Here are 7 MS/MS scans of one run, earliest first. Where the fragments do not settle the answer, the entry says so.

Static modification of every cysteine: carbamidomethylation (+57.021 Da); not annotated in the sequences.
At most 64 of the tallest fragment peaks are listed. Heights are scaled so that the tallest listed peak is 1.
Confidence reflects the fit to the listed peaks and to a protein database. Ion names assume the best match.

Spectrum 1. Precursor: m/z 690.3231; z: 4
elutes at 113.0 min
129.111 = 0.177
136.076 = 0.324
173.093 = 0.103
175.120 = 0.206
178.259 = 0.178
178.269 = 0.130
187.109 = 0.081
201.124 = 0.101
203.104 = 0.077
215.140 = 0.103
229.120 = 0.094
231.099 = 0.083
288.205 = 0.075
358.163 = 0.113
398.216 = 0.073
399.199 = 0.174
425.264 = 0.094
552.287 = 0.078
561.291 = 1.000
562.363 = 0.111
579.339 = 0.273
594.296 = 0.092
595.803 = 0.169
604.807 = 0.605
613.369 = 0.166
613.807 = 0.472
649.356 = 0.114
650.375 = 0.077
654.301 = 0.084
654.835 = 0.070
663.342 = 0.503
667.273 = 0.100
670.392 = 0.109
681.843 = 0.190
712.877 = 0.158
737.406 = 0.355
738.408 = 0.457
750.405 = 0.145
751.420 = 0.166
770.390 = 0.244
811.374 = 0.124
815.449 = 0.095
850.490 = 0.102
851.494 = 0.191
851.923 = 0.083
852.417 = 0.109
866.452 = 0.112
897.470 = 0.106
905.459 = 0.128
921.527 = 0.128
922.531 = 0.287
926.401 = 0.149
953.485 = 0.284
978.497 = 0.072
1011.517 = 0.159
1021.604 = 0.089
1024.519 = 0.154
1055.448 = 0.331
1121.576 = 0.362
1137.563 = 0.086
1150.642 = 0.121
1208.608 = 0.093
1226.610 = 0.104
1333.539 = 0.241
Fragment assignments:
  175.12 y1 +R
  288.21 y2 +I
  425.26 y3 +H
  649.36 y5 +SH
  750.41 y6 +T
  897.47 y7 +F
  1011.52 y8 +N
  1226.61 y10 +SQ
  613.81 y10++
  663.34 y11++ +V
  712.88 y12++ +V
  770.39 y13++ +D
  851.92 y14++ +Y
  231.10 b2 +TE
  811.37 b7
  926.40 b8 +D
  1055.45 b9 +E
  1333.54 b11 +YD
  667.27 b11++
  561.29 y9-H2O++
  1208.61 y10-H2O
  604.81 y10-H2O++
  654.84 y11-NH3++
  203.10 a2
  187.11 int VS
  136.08 immonium Y
Candidate: TETHWGVDEYDVVSQNFTSHHIR selected as M+1
Estimated confidence: confident, 99%
Next best: -
Mods: none; Bond coverage: 15 of 22; Precursor neutral mass: 2757.263 Da (M+1 peak)

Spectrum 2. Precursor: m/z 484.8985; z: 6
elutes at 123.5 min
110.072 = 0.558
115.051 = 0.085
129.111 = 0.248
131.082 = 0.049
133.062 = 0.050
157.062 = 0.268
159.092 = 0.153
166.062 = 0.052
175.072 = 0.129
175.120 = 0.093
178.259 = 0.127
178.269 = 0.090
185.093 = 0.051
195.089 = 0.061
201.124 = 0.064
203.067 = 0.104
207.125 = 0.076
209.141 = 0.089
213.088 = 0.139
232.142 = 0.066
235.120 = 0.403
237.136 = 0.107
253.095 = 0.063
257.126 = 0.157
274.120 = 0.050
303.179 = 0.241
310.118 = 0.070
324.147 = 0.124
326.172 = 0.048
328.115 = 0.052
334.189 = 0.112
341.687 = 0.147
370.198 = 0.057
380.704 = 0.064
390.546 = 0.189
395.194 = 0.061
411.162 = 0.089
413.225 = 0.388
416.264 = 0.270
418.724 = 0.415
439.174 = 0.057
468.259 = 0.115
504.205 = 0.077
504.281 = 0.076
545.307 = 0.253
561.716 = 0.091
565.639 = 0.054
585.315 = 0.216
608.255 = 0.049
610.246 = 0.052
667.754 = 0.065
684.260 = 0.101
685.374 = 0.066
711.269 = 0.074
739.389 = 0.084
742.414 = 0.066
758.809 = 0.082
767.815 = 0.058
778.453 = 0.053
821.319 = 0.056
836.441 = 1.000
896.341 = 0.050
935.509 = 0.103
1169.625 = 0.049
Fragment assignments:
  175.12 y1 +R
  232.14 y2 +G
  303.18 y3 +A
  416.26 y4 +L
  545.31 y5 +E
  341.69 y6++ +H
  739.39 y7 +G
  370.20 y7++
  836.44 y8 +P
  418.72 y8++
  935.51 y9 +V
  468.26 y9++
  1169.63 y11 +PH
  585.32 y11++
  390.55 y11+++
  685.37 y13++ +SL
  565.64 y16+++ +PDI
  203.07 b2 +SD
  711.27 b12++
  767.82 b13++ +I
  758.81 b13-H2O++
  175.07 a2
  185.09 int DP-CO
  195.09 int HG
  201.12 int IS
  207.13 int PH-CO
  209.14 int HV-CO
  213.09 int DP
  235.12 int PH
  237.14 int HV
  253.10 int HD
  310.12 int GHD
  324.15 int WH
  326.17 int PDI
  328.12 int DPD
  334.19 int PHV
  439.17 int DWH
  110.07 immonium H
  159.09 immonium W
Candidate: SDWHGWMGHDPDISLPHVPGHELAGR selected as M+1
Estimated confidence: confident, 99%
Next best: -
Mods: none; Bond coverage: 14 of 25; Precursor neutral mass: 2903.347 Da (M+1 peak)

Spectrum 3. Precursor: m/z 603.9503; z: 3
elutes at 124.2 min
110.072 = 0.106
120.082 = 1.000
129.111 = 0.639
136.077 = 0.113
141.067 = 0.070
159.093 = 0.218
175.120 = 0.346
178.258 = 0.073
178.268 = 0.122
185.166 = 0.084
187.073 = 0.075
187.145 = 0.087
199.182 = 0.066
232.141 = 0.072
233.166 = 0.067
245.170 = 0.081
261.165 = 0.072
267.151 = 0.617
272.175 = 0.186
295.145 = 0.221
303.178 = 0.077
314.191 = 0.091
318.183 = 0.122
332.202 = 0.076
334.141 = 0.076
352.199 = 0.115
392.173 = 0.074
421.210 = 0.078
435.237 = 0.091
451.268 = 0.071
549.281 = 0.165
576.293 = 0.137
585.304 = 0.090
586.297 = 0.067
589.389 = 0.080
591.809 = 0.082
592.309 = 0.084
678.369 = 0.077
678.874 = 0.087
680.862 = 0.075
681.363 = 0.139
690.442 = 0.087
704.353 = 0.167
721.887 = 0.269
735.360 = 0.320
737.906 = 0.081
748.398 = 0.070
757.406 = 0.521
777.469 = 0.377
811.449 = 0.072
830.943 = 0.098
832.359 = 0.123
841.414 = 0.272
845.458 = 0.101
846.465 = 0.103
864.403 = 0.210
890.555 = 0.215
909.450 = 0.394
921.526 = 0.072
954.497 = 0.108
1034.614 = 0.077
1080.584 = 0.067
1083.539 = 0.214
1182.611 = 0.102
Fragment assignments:
  175.12 y1 +R
  272.18 y2 +P
  435.24 y3 +Y
  549.28 y4 +N
  735.36 y5 +W
  864.40 y6 +E
  832.36 b8
  185.17 a2
  136.08 immonium Y
  159.09 immonium W
Candidate: VLCEASGDIEWNYPR selected as M+1
Estimated confidence: confident, 99%
Next best: -
Mods: only the fixed ones; Bond coverage: 7 of 14; Precursor neutral mass: 1808.829 Da (M+1 peak)

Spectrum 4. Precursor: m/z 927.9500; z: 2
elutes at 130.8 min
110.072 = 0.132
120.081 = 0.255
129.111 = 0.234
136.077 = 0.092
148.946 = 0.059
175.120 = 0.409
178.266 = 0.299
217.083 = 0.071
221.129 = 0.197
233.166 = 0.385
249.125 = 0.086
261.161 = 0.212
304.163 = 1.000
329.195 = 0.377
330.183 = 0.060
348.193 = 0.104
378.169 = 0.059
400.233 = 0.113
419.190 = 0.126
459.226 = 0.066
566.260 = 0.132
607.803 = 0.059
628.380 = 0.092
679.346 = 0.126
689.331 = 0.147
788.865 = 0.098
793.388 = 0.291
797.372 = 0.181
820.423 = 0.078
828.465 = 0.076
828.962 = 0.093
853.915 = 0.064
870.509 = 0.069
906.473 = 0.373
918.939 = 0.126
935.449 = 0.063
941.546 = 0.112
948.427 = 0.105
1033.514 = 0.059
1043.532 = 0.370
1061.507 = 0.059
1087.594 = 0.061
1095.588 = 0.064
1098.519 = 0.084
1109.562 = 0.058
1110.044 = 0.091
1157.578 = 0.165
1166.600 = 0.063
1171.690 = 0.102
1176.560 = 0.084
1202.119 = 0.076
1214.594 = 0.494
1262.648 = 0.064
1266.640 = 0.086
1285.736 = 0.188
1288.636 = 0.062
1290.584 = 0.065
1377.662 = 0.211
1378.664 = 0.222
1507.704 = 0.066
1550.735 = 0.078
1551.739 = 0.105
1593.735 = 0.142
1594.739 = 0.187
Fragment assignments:
  175.12 y1 +R
  304.16 y2 +E
  419.19 y3 +D
  566.26 y4 +F
  679.35 y5 +L
  793.39 y6 +N
  906.47 y7 +L
  1043.53 y8 +H
  1157.58 y9 +N
  1214.59 y10 +G
  607.80 y10++
  1377.66 y11 +Y
  689.33 y11++
  1593.74 y13 +SE
  797.37 y13++
  853.92 y14++ +L
  261.16 b2 +FL
  348.19 b3 +S
  948.43 b8
  1061.51 b9 +L
  1288.64 b11 +NL
  1550.74 b13 +FD
  788.87 y13-NH3++
  330.18 b3-H2O
  459.23 b4-H2O
  233.17 a2
  1033.51 a9
  918.94 p-NH3++
  217.08 int SE
  110.07 immonium H
  120.08 immonium F
  136.08 immonium Y
  1378.66 y11 isotope
  1551.74 b13 isotope
  1594.74 y13 isotope
Candidate: FLSEYGNHLNLFDER selected as M+1
Estimated confidence: confident, 99%
Next best: -
Mods: none; Bond coverage: 14 of 14; Precursor neutral mass: 1853.885 Da (M+1 peak)

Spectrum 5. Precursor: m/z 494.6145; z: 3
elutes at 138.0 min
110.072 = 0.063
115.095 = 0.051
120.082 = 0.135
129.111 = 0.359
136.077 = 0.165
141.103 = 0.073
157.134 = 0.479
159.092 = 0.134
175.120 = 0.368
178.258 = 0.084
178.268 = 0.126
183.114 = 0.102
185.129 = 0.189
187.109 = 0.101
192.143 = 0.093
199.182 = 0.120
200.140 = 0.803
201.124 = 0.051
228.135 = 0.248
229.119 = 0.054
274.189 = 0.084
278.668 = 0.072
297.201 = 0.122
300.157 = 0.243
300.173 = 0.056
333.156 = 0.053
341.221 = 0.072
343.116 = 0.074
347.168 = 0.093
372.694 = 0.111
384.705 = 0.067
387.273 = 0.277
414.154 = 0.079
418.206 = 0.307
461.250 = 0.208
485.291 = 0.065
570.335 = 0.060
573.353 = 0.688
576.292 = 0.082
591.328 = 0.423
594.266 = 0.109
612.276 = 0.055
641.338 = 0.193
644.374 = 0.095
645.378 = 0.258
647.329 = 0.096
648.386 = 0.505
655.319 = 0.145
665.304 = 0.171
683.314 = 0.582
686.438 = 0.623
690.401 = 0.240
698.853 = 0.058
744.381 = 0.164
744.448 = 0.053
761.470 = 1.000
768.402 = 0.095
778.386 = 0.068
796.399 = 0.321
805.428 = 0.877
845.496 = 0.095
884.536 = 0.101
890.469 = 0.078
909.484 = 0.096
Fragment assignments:
  175.12 y1 +R
  274.19 y2 +V
  387.27 y3 +L
  573.35 y4 +W
  686.44 y5 +L
  612.28 b5
  683.31 b6 +A
  796.40 b7 +I
  909.48 b8 +L
  278.67 y4-NH3++
  594.27 b5-H2O
  665.30 b6-H2O
  333.16 b6-H2O++
  778.39 b7-H2O
  655.32 a6
  768.40 a7
  159.09 immonium W
Candidate: Q[Deamidated]DRPNAILWLVR
Estimated confidence: leaning, 75%
Next best: QDRPN[Deamidated]AILWLVR, doubtful, 25%
Localization is not certain.
Precursor neutral mass: 1480.822 Da

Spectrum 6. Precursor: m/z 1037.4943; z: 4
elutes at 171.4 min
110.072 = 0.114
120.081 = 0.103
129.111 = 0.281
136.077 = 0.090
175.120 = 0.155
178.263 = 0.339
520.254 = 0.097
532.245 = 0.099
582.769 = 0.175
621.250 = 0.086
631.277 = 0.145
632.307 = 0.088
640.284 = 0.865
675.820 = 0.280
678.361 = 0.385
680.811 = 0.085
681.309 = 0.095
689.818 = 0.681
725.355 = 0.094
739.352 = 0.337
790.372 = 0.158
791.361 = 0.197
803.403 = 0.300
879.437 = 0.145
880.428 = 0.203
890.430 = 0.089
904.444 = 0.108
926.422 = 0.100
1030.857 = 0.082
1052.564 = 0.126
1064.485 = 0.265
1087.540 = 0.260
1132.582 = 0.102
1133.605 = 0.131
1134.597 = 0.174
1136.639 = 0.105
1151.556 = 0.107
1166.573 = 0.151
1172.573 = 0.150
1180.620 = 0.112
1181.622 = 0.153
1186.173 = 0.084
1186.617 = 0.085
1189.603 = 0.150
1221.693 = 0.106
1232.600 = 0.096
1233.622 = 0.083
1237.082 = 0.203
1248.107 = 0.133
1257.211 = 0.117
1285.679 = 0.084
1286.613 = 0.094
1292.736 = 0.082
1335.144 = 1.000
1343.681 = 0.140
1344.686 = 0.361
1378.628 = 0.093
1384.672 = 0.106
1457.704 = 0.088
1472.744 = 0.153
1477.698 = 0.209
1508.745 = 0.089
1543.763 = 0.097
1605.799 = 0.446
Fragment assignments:
  175.12 y1 +R
  678.36 y6
  880.43 y8 +SN[Deamidated]
  1508.75 y14
  1605.80 y15 +P
  803.40 y15++
  1237.08 y23++
  1286.61 y24++ +V
  1335.14 y25++ +P
  890.43 y25+++
  1384.67 y26++ +V
  520.25 b5
  926.42 b9
  532.25 b10++ +H
  582.77 b11++ +T
  640.28 b12++ +D
  1378.63 b13 +V
  689.82 b13++
  1477.70 b14 +V
  739.35 b14++
  631.28 b12-H2O++
  680.81 b13-H2O++
  110.07 immonium H
  120.08 immonium F
  681.31 b13-H2O++ isotope
Candidate: DGPHLMFAGHTDVVPVGDEAAWTHPPFAAEISN[Deamidated]GELFGR selected as M+1
Estimated confidence: fairly confident, 90%
Next best: -
Mods: deamidation on N33; Bond coverage: 14 of 38; Precursor neutral mass: 4145.948 Da (M+1 peak)

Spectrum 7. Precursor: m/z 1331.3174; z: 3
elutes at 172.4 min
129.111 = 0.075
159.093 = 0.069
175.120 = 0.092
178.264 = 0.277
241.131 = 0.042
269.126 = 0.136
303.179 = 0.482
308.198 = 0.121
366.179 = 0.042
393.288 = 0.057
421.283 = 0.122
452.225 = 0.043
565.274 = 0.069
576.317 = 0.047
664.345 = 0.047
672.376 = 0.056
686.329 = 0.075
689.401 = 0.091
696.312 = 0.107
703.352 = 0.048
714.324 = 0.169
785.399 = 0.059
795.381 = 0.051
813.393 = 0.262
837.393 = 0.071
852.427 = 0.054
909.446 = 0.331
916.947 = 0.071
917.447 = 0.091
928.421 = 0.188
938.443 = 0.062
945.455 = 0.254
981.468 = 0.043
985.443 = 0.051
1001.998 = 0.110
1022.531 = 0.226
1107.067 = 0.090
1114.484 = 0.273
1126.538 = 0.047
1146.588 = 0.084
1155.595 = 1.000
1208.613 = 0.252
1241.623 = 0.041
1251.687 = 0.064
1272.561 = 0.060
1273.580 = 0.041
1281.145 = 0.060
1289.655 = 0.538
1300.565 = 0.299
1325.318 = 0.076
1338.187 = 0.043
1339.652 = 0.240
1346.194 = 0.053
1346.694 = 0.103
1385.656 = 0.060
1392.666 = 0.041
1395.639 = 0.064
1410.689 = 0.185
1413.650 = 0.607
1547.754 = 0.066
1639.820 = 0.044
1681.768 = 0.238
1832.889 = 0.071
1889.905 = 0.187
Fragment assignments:
  175.12 y1 +R
  303.18 y3 +GA
  565.27 y5 +FD
  664.35 y6 +V
  852.43 y8 +ST
  909.45 y9 +G
  1022.53 y10 +L
  1208.61 y11 +W
  1339.65 y12 +M
  1410.69 y13 +A
  1547.75 y14 +H
  1832.89 y17 +PTS
  916.95 y17++
  1889.91 y18 +G
  945.46 y18++
  1002.00 y19++ +I
  1107.07 y21++ +PL
  1155.60 y22++ +P
  1289.66 y25++ +PGN
  1346.19 y26++ +L
  714.32 b6
  813.39 b7 +V
  928.42 b8 +D
  985.44 b9 +G
  1114.48 b10 +E
  1300.57 b11 +W
  1413.65 b12 +L
  1681.77 b15 +PGN
  938.44 b17++ +PP
  1146.59 y22-H2O++
  1281.15 y25-NH3++
  696.31 b6-H2O
  795.38 b7-H2O
  1395.64 b12-H2O
  686.33 a6
  785.40 a7
  1385.66 a12
  1325.32 p-NH3+++
  269.13 int PGN
  308.20 int PPL
  366.18 int PGNP
  421.28 int PPLI
  576.32 int PGNPPL
  159.09 immonium W
  917.45 y17++ isotope
  1346.69 y26++ isotope
Candidate: STTWTHVDGEWLPGNPPLIGPTSHAMWLGSTVFDGAR selected as M+1
Estimated confidence: confident, 99%
Next best: -
Mods: none; Bond coverage: 24 of 36; Precursor neutral mass: 3990.930 Da (M+1 peak)

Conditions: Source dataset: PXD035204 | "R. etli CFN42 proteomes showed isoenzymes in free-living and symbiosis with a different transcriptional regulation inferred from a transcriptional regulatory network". Taxon: Rhizobium etli CFN 42. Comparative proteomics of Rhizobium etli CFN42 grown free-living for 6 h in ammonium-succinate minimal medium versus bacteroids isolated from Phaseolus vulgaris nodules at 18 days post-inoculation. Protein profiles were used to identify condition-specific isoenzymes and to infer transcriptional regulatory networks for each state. The sample: strain: CFN42; material: bacteroids from root nodules; setting: symbiosis with Phaseolus vulgaris; time: 18 days post-inoculation. Cleavage enzyme: trypsin. Instrument used: LTQ. Fragmentation used: HCD.